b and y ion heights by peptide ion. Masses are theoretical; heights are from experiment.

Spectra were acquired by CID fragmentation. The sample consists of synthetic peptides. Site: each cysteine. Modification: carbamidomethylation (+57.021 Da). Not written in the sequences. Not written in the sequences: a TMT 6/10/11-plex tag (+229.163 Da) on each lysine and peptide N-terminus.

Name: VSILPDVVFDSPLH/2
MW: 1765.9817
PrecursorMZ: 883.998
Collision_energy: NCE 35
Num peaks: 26
269.161 3 y2
329.239 11 b1
366.214 34 y3
416.271 15 b2
453.246 53 y4
529.355 29 b3
568.273 17 y5
619.824 2 y11 2+
642.439 99 b4
715.341 37 y6
739.492 1 b5
814.409 16 y7
854.518 58 b6
913.478 26 y8
953.587 53 b7
1028.505 2 y9
1052.655 82 b8
1125.557 51 y10
1199.724 44 b9
1238.642 15 y11
1314.751 100 b10
1351.726 3 y12
1401.783 80 b11
1438.758 14 y13
1498.835 3 b12
1611.920 62 b13

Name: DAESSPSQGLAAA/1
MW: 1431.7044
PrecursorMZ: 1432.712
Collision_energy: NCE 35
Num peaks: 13
416.234 3 b2
545.277 21 b3
632.309 18 b4
714.378 8 y8
719.341 47 b5
801.410 1 y9
816.394 3 b6
903.426 13 b7
1031.484 41 b8
1088.506 49 b9
1201.590 84 b10
1272.627 100 b11
1343.664 91 b12

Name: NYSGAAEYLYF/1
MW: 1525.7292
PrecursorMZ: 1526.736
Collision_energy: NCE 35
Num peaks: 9
507.276 4 b2
594.308 7 b3
651.330 8 b4
722.367 18 b5
793.404 19 b6
922.447 55 b7
1085.510 72 b8
1198.594 100 b9
1361.657 78 b10

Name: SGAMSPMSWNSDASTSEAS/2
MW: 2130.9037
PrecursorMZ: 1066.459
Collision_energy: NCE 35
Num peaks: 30
317.202 3 b1
374.224 7 b2
393.162 5 y4
445.261 15 b3
494.209 5 y5
576.301 68 b4
581.241 14 y6
652.278 6 y7
663.333 100 b5
760.386 7 b6
767.305 14 y8
854.337 24 y9
891.427 70 b7
968.380 50 y10
978.459 55 b8
1154.460 16 y11
1164.538 87 b9
1241.492 35 y12
1278.581 37 b10
1365.613 22 b11
1469.585 38 y14
1480.640 18 b12
1551.677 57 b13
1556.617 26 y15
1638.709 20 b14
1687.657 4 y16
1739.757 23 b15
1758.695 2 y17
1826.789 8 b16
1955.831 1 b17

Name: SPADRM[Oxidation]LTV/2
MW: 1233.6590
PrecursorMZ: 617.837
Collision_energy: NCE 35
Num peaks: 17
219.134 3 y2
317.202 33 b1
318.181 5 y5 2+
378.714 12 b5 2+
411.213 3 y7 2+
452.231 6 b6 2+
459.739 10 y8 2+
479.253 2 y4
485.292 2 b3
508.773 17 b7 2+
559.297 46 b8 2+
600.319 100 b4
635.354 51 y5
750.381 2 y6
756.420 7 b5
918.471 40 y8
1016.540 5 b7

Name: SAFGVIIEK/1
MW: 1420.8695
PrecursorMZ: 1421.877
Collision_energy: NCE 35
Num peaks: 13
505.318 17 y2
535.308 15 b3
592.329 42 b4
618.402 30 y3
691.398 79 b5
731.486 30 y4
804.482 100 b6
830.555 6 y5
887.576 28 y6
917.566 71 b7
1034.645 31 y7
1046.608 86 b8
1105.682 28 y8

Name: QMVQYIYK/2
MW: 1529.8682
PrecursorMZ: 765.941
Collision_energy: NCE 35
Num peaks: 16
358.229 62 b1
376.276 48 y1
472.276 2 y5 2+
489.269 69 b2
539.339 100 y2
587.331 9 y7 2+
588.338 77 b3
652.423 60 y3
716.396 76 b4
815.486 67 y4
879.460 76 b5
943.545 74 y5
992.544 70 b6
1042.613 49 y6
1155.607 32 b7
1173.654 73 y7

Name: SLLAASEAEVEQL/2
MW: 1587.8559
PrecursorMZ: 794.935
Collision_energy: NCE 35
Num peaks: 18
260.160 20 y2
389.203 20 y3
430.286 7 b2
488.271 13 y4
543.370 33 b3
614.407 40 b4
617.314 20 y5
685.445 67 b5
688.351 20 y6
772.477 67 b6
901.519 47 b7
904.426 27 y8
972.556 47 b8
975.463 7 y9
1046.500 7 y10
1101.599 80 b9
1200.667 100 b10
1329.710 47 b11

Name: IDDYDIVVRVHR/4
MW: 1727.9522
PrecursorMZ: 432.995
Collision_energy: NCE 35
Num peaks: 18
175.119 1 y1
284.177 1 y4 2+
293.528 12 y7 3+
331.870 16 y8 3+
333.712 25 y5 2+
343.254 4 b1
383.246 82 y6 2+
386.224 15 y9 3+
411.246 4 y3
424.567 3 y10 3+
439.788 37 y7 2+
458.281 6 b2
497.301 100 y8 2+
573.308 54 b3
578.833 7 y9 2+
736.371 9 b4
851.398 13 b5
964.482 1 b6